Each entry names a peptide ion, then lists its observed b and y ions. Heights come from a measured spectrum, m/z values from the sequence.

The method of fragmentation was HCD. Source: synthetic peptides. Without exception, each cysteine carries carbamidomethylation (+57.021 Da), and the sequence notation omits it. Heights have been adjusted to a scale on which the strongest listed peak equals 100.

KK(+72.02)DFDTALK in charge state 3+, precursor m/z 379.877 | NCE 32
-----
productMz 130.602, I 1, ann y2(2+)
productMz 147.113, I 100, ann y1
productMz 216.644, I 3, ann y4(2+)
productMz 260.197, I 57, ann y2
productMz 329.218, I 7, ann b2
productMz 331.234, I 18, ann y3
productMz 353.674, I 7, ann b5(2+)
productMz 404.198, I 6, ann b6(2+)
productMz 405.206, I 1, ann y7(2+)
productMz 432.282, I 19, ann y4
productMz 496.258, I 5, ann b8(2+)
productMz 505.264, I 5, ann y8(2+)
productMz 547.309, I 10, ann y5
productMz 591.314, I 33, ann b4
productMz 694.377, I 2, ann y6
productMz 706.341, I 4, ann b5
productMz 807.388, I 1, ann b6
productMz 878.425, I 1, ann b7
-----

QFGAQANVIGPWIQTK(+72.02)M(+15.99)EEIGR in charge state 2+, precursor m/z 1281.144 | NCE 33
-----
productMz 175.119, I 33, ann y1
productMz 232.140, I 26, ann y2
productMz 276.134, I 19, ann b2
productMz 333.156, I 17, ann b3
productMz 345.224, I 19, ann y3
productMz 404.193, I 54, ann b4
productMz 474.267, I 27, ann y4
productMz 603.310, I 15, ann y5
productMz 717.331, I 17, ann b7
productMz 750.345, I 24, ann y6
productMz 1051.509, I 21, ann y8
productMz 1179.567, I 45, ann y9
productMz 1292.651, I 15, ann y10
productMz 1575.784, I 47, ann y12
productMz 1632.805, I 100, ann y13
productMz 1745.889, I 54, ann y14
-----

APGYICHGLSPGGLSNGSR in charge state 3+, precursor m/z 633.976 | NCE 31
-----
productMz 169.097, I 45, ann b2
productMz 175.119, I 62, ann y1
productMz 226.119, I 24, ann b3
productMz 319.172, I 3, ann y3
productMz 422.717, I 80, ann y9(2+)
productMz 428.692, I 22, ann b8(2+)
productMz 433.215, I 13, ann y4
productMz 466.233, I 30, ann y10(2+)
productMz 485.234, I 21, ann b9(2+)
productMz 502.266, I 8, ann b5
productMz 520.247, I 58, ann y5
productMz 528.750, I 16, ann b10(2+)
productMz 605.787, I 7, ann b12(2+)
productMz 619.815, I 6, ann y13(2+)
productMz 662.297, I 2, ann b6
productMz 690.353, I 21, ann y7
productMz 699.831, I 3, ann y14(2+)
productMz 734.356, I 8, ann b15(2+)
productMz 747.374, I 52, ann y8
productMz 756.373, I 7, ann y15(2+)
productMz 799.356, I 3, ann b7
productMz 837.904, I 10, ann y16(2+)
productMz 844.427, I 100, ann y9
productMz 856.377, I 10, ann b8
productMz 863.404, I 3, ann b18(2+)
productMz 866.415, I 96, ann y17(2+)
productMz 914.942, I 11, ann y18(2+)
productMz 931.459, I 28, ann y10
productMz 969.461, I 3, ann b9
productMz 1056.493, I 17, ann b10
productMz 1101.565, I 14, ann y12
productMz 1238.624, I 2, ann y13
productMz 1267.589, I 4, ann b13
productMz 1398.654, I 3, ann y14
-----

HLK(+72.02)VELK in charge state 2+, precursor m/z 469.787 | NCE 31
-----
productMz 147.113, I 83, ann y1
productMz 251.150, I 55, ann b2
productMz 260.197, I 55, ann y2
productMz 340.192, I 8, ann b5(2+)
productMz 389.239, I 11, ann y3
productMz 451.266, I 100, ann b3
productMz 488.308, I 14, ann y4
productMz 550.335, I 31, ann b4
productMz 679.377, I 76, ann b5
productMz 688.424, I 33, ann y5
productMz 792.461, I 17, ann b6
productMz 801.508, I 27, ann y6
-----

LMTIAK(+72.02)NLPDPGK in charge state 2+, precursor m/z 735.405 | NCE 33
-----
productMz 147.113, I 12, ann y1
productMz 204.134, I 9, ann y2
productMz 245.132, I 32, ann b2
productMz 301.187, I 100, ann y3
productMz 346.180, I 24, ann b3
productMz 416.214, I 3, ann y4
productMz 459.264, I 3, ann b4
productMz 506.277, I 2, ann y9(2+)
productMz 513.267, I 60, ann y5
productMz 530.301, I 2, ann b5
productMz 626.351, I 14, ann y6
productMz 740.394, I 20, ann y7
productMz 844.460, I 2, ann b7
productMz 940.510, I 25, ann y8
productMz 957.544, I 9, ann b8
productMz 1011.547, I 45, ann y9
productMz 1124.631, I 14, ann y10
productMz 1225.679, I 23, ann y11
productMz 1356.719, I 2, ann y12
-----

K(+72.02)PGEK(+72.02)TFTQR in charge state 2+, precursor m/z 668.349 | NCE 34
-----
productMz 175.119, I 10, ann y1
productMz 298.176, I 10, ann b2
productMz 303.178, I 5, ann y2
productMz 355.198, I 9, ann b3
productMz 404.225, I 7, ann y3
productMz 484.240, I 13, ann b4
productMz 551.294, I 10, ann y4
productMz 568.291, I 100, ann y9(2+)
productMz 652.341, I 26, ann y5
productMz 684.356, I 2, ann b5
productMz 852.457, I 26, ann y6
productMz 981.500, I 12, ann y7
productMz 1038.521, I 60, ann y8
productMz 1135.574, I 61, ann y9
-----

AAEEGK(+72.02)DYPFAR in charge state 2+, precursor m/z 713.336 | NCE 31
-----
productMz 143.081, I 25, ann b2
productMz 175.119, I 100, ann y1
productMz 246.156, I 5, ann y2
productMz 272.124, I 17, ann b3
productMz 393.224, I 3, ann y3
productMz 401.167, I 6, ann b4
productMz 490.277, I 42, ann y4
productMz 577.777, I 1, ann y9(2+)
productMz 653.341, I 19, ann y5
productMz 768.367, I 30, ann y6
productMz 773.331, I 1, ann b7
productMz 936.395, I 1, ann b8
productMz 968.484, I 11, ann y7
productMz 1025.505, I 33, ann y8
productMz 1154.548, I 10, ann y9
productMz 1251.553, I 2, ann b11
productMz 1283.590, I 4, ann y10
productMz 1354.627, I 1, ann y11
-----

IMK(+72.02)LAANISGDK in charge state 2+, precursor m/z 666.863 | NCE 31
-----
productMz 147.113, I 20, ann y1
productMz 245.132, I 18, ann b2
productMz 319.161, I 10, ann y3
productMz 406.193, I 37, ann y4
productMz 444.743, I 1, ann y9(2+)
productMz 445.248, I 74, ann b3
productMz 519.277, I 10, ann y5
productMz 536.297, I 4, ann b10(2+)
productMz 544.801, I 17, ann y10(2+)
productMz 558.332, I 5, ann b4
productMz 610.321, I 10, ann y11(2+)
productMz 629.369, I 2, ann b5
productMz 633.320, I 15, ann y6
productMz 704.357, I 32, ann y7
productMz 775.394, I 100, ann y8
productMz 814.449, I 3, ann b7
productMz 888.479, I 84, ann y9
productMz 1014.565, I 1, ann b9
productMz 1071.587, I 4, ann b10
productMz 1088.595, I 47, ann y10
productMz 1219.635, I 3, ann y11
-----